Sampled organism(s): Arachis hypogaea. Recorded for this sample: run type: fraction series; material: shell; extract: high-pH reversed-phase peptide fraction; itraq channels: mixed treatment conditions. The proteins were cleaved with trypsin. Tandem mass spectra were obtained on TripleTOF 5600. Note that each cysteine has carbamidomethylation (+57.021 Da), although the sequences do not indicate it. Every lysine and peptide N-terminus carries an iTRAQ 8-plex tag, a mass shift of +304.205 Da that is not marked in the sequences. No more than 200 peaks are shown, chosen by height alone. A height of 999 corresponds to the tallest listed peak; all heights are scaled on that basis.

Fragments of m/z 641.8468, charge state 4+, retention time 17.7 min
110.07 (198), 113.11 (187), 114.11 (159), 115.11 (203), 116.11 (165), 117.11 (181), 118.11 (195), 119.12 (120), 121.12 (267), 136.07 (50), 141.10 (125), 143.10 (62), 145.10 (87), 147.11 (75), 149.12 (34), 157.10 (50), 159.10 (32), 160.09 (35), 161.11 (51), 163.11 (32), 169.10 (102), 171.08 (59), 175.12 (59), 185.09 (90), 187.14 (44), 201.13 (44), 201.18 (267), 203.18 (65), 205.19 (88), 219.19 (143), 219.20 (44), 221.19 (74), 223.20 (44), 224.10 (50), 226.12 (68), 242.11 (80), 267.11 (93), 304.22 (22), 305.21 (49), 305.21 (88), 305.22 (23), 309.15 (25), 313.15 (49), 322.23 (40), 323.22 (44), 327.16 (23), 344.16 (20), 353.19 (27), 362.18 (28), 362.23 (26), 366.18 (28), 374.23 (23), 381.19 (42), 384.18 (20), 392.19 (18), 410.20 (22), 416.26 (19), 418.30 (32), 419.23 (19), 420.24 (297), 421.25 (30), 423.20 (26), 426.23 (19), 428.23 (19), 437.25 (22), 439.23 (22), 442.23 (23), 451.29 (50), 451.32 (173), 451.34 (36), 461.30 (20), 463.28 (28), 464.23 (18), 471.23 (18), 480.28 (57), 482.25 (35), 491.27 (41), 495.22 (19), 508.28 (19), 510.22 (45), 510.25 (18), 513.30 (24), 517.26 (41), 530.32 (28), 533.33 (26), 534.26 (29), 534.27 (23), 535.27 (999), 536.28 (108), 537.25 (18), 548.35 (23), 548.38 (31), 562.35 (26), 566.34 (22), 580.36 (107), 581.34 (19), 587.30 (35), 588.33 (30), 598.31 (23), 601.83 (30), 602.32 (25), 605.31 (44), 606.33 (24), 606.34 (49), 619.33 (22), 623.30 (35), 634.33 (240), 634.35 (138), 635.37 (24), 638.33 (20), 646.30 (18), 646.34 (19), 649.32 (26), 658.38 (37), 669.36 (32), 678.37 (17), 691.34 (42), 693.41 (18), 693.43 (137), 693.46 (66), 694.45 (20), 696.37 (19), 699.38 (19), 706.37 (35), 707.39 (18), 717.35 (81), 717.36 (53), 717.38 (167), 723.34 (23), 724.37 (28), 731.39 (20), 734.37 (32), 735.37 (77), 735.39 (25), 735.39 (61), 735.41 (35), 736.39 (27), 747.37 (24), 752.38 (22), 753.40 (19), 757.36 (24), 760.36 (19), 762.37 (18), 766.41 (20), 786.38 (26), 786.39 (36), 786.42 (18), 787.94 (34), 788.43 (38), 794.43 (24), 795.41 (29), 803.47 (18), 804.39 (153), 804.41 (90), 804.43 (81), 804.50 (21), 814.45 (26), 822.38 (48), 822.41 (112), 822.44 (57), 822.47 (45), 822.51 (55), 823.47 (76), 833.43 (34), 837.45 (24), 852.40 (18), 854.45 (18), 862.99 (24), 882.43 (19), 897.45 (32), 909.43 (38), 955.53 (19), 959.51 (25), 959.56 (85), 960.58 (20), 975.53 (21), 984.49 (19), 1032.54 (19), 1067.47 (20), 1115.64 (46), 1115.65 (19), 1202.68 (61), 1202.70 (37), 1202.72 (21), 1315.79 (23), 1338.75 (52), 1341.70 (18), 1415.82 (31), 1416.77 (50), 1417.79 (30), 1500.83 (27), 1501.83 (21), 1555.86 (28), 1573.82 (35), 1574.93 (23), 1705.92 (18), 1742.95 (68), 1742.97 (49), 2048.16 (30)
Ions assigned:
b2	535.27
b1	420.24
tag reporter	121.12
b3	634.33
tag reporter	115.11
immonium H	110.07
tag reporter	118.11
tag reporter	113.11
tag reporter	117.11
y1	451.32
b4-H2O	717.38
tag reporter	116.11
tag reporter	114.11
y3	693.43
PA-CO internal	141.10
tag reporter	119.12
b5	822.41
y2	580.36
PA internal	169.10
HE internal	267.11
b5-H2O	804.41
SP internal	185.09
y5	959.56
b4	735.37
y13++	823.47
PAG internal	226.12
y8	1202.68
y5++	480.28
GV internal	157.10
y10	1416.77
SPAG internal	313.15
a3	606.34
y14	1742.97
y7	1115.64
y4	822.47
b2-H2O	517.26
y9++	658.38
y12++	787.94
y8++	601.83
y11-NH3	1500.83
GVHE internal	423.20
y2-H2O	562.35
y13-H2O++	814.45
y14-H2O++	862.99
PAGT internal	327.16
y11-NH3 M+1	1501.83
y17++++	508.28
a4	707.39
Candidate sequences:
#1 DDVTSPAGTTISGVHELEK - confident, 99%
Modifications: only the fixed ones | Elemental formula: C96[13C]14H182N28[15N]2O39 | Error: -0.4 ppm | Intensity explained: 50% | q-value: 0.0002 | From protein: Pyrroline-5-carboxylate reductase (Ahy_A06g026881, A0A445CM34) | Taxon: Arachis hypogaea